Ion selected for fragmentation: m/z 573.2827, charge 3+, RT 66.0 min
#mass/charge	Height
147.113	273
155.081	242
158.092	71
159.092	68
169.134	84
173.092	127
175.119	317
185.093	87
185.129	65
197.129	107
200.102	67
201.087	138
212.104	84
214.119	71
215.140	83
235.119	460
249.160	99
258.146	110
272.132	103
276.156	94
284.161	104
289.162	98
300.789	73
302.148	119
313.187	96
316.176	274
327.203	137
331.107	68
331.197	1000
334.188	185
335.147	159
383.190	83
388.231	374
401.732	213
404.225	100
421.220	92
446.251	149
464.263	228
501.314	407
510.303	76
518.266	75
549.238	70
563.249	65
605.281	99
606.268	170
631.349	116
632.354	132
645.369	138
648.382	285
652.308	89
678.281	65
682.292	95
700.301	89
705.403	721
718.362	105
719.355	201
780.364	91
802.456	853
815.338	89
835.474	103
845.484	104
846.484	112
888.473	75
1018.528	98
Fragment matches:
y1+	175.119
y2+	289.162
y3+	388.231
y4+	501.314
y5+	648.382
y6+	705.403
y7+	802.456
y7++	401.732
y9+	1018.528
b2+	235.119
b3+	334.188
b4+	421.220
b6+	700.301
b7+	815.338
y1-NH3+	158.092
y2-NH3+	272.132
y5-NH3+	631.349
b3-H2O+	316.176
b6-H2O+	682.292
PG internal	155.081
PV-CO internal	169.134
PV internal	197.129
VN internal	214.119
PVS internal	284.161
PGF internal	302.148
IVN internal	327.203
PVSC(triox)K internal	563.249
Candidate: HPVSC(triox)KDTPGFIVNR
How sure: 0.65

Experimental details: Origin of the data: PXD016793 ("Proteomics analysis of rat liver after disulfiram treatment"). The biological material was derived from Rattus norvegicus. Sample conditions: strain: Sprague-Dawley; material: liver; treatment: disulfiram; dose: 100 mg/kg body weight; medium: standard diet; time: 12 weeks. The digest was prepared with trypsin. Precursors were fragmented using HCD; instrument: Q Exactive.